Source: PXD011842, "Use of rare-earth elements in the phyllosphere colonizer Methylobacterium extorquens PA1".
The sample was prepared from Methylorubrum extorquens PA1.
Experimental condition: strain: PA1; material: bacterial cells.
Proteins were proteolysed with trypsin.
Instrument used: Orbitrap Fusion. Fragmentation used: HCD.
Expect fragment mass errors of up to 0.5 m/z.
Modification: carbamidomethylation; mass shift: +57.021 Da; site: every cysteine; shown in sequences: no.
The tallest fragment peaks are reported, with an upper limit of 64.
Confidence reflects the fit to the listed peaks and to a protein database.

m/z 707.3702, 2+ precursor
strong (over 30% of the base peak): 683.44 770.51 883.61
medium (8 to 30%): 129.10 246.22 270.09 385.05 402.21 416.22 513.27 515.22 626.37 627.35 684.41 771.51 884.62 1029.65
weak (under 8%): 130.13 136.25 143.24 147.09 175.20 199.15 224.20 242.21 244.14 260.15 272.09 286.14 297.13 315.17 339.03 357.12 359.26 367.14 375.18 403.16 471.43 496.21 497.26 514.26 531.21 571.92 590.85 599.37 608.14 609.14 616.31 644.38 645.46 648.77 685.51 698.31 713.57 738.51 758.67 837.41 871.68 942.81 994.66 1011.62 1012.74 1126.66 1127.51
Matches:
- ESADQLSGPIGIAR | confident
Molecular formula: C59H100N18O22 | Monoisotopic mass: 1412.7260 Da | Precursor error: -0.1 ppm | Neutral mass: 1412.726 Da
Fragment annotation: y8 = 770.51 | y7 = 683.44 | y9 = 883.61 | y6 or b6-18 = 626.37 | y8 M+1 = 771.51 | y4 = 416.22 | y2 = 246.22 | b4-18 = 385.05 | b5-18 = 513.27 | y9 M+1 = 884.62 | y7 M+1 = 684.41 | b3-18 = 270.09 | y10 = 1011.62 | y1 = 175.20 | y11 = 1126.66 | b2-18 = 199.15 | b5 = 531.21 | y3 = 359.26 | y10 M+1 = 1012.74 | a3 = 260.15 | a4 = 375.18 | b4 = 403.16 | y12^2+ = 599.37 | a6 = 616.31 | y11 M+1 = 1127.51 | b6 = 644.38 | y10-17 = 994.66